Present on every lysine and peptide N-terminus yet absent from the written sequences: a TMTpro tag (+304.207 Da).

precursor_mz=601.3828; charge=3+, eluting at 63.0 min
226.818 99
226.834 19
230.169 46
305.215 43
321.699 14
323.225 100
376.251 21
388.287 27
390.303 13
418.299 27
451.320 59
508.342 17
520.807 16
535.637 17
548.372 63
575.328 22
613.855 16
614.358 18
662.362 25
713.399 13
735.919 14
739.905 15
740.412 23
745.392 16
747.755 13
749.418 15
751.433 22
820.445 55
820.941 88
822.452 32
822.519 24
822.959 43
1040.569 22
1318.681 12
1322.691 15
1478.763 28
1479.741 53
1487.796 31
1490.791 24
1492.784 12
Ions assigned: 548.372 is y2+, 451.320 is y1+, 305.215 is tag ion, 418.299 is b1+, 751.433 is b4+, 390.303 is a1+
Candidate: LFADKAPK
Confidence in the match: very likely
Alternative assignments: nothing close
PTMs: only the fixed ones
Monoisotopic mass: 1801.1283 Da
Cleavages seen: 4 of 7
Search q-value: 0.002
Protein: Peptidyl-prolyl cis-trans isomerase (ppiA, Q6MRB4)
Position in protein: 59-66
Taxon: Bdellovibrio bacteriovorus
Observed mass: 1801.127 Da
Residues whose order the peaks leave open: F2-D4, K5-A6

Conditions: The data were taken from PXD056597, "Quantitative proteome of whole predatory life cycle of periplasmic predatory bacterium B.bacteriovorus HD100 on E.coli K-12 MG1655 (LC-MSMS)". Species: Bdellovibrio bacteriovorus HD100. The sample: strain: HD100 and K-12 MG1655; material: cell pellet; genotype: wild type; medium: Ca/HEPES buffer. The sample was digested using trypsin. The experiment used Orbitrap Fusion Lumos as its mass spectrometer.